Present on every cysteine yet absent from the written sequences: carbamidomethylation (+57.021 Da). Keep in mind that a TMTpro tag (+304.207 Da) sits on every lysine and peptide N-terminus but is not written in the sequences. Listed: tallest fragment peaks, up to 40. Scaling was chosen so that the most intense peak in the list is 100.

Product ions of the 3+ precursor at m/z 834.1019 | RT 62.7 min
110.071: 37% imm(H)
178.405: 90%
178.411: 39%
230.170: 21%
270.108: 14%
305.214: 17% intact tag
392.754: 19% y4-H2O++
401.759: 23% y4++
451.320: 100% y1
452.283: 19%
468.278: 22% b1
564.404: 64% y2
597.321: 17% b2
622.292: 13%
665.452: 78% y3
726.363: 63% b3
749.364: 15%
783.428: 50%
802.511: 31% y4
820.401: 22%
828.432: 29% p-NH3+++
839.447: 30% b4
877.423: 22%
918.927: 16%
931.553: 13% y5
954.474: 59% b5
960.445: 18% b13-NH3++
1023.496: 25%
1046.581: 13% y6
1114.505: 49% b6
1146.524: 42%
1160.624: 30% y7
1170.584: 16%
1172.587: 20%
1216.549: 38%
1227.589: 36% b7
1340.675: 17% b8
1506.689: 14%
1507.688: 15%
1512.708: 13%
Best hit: YEEIDCLINDEHTIK
Match probability: 99%
Next best: n/a
Modified residues: only the fixed ones
Elemental formula: C97[13C]14H176N22[15N]4O36S
Calculated mass: 2499.2812 Da
Share of listed intensity explained: 60%
Bonds covered: 14 of 14
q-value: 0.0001

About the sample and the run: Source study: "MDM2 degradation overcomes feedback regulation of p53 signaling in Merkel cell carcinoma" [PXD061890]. The origin of the sample is Homo sapiens. The digestion used trypsin. For these measurements the instrument was Orbitrap Fusion Lumos and fragmentation was done by HCD.